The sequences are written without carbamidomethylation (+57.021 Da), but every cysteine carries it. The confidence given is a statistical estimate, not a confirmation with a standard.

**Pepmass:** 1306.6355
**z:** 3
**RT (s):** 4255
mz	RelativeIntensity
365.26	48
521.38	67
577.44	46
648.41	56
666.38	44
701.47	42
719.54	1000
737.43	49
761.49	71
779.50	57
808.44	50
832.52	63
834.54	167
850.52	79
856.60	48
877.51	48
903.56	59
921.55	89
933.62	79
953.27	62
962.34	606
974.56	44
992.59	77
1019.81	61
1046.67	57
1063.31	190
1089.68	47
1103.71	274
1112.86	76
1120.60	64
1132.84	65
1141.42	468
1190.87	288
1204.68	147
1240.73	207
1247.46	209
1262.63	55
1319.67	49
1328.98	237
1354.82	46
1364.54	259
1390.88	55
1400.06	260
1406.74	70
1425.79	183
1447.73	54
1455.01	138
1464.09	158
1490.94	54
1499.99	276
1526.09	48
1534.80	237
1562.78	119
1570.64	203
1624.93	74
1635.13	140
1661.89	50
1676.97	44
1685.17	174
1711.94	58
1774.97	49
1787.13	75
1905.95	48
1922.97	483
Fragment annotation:
- 521.38: y4
- 719.54: y6
- 834.54: y7
- 933.62: y8
- 1046.67: y9
- 1103.71: y10
- 1240.73: y11
- 1624.93: y15
- 1711.94: y16
- 856.60: y16++
- 1922.97: y18
- 962.34: y18++
- 1019.81: y19++
- 1063.31: y20++
- 1112.86: y21++
- 1141.42: y22++
- 1190.87: y23++
- 1328.98: y25++
- 1364.54: y26++
- 1400.06: y27++
- 1464.09: y28++
- 1534.80: y30++
- 1570.64: y31++
- 1635.13: y32++
- 1685.17: y33++
- 779.50: b7
- 850.52: b8
- 921.55: b9
- 992.59: b10
- 1120.60: b11
- 1262.63: b13
- 701.47: y6-H2O
- 1905.95: y18-NH3
- 1390.88: y27-H2O++
- 1455.01: y28-H2O++
- 832.52: b8-H2O
- 903.56: b9-H2O
- 974.56: b10-H2O
- 1247.46: y24++ or b25++
- 1425.79: b14 or y13
Candidates:
* ALCGFTEAAAQAAYLVGVSDPNSQAGQHGLVDPTQFAR (99%)
Mods: only the fixed ones | Chemical formula: C170H261N49O56S | Calculated monoisotopic mass: 3916.8802 Da | Mass error: +1.1 ppm | Backbone bonds with an ion: 24 of 37 | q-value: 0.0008 | From protein: Talin-1 isoform X1 (TLN1, A0ABM5FV19) | Protein positions: 1448-1485 | Species: Pogona vitticeps | Residues whose order the peaks leave open: A1-F5, Y14-L15, P21-N22, Q24-Q27, P33-T34, Q35-R38

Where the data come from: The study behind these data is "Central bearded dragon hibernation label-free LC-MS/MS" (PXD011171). Taxon: Pogona vitticeps. enzyme=trypsin. The data come from Orbitrap Fusion Lumos. Fragment masses are of low resolution, good to about 0.5 m/z.